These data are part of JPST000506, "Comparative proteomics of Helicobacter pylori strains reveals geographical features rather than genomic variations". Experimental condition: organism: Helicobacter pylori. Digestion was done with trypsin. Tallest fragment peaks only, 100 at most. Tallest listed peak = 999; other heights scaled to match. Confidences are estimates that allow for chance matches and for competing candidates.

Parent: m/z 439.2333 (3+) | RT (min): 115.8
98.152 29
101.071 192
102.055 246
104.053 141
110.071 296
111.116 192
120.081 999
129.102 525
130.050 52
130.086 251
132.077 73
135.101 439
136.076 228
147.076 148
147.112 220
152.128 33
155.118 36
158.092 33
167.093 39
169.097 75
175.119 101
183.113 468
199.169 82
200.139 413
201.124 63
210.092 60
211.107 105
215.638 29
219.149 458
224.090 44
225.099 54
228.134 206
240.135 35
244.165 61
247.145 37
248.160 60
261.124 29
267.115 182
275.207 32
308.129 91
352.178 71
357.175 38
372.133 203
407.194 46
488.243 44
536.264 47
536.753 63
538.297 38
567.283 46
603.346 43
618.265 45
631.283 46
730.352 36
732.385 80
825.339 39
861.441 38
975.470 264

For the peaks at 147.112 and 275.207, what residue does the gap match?
It works out to 128.095, which fits lysine (K) (residue mass 128.095).

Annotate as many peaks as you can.
- 147.112: y(1) +K
- 275.207: y(2) +K
- 603.346: y(5) +EAQ
- 732.385: y(6) +E
- 861.441: y(7) +E
- 975.470: y(8) +N
- 488.243: y(8)^2
- 228.134: b(2) +IN
- 129.102: y(1)-H2O
- 130.086: y(1)-NH3
- 536.264: y(9)-NH3^2
- 211.107: b(2)-NH3
- 567.283: b(5)-NH3
- 200.139: a(2)
- 357.175: int INE
- 101.071: imm. Q
- 102.055: imm. E

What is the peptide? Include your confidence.
ININEEEAQKK
Confidence: 0.99
Also possible: nothing close

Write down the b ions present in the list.
b2.

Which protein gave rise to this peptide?
Aspartate--tRNA(Asp/Asn) ligase (aspS, Q9ZLL9, Helicobacter pylori), residues 495 to 505.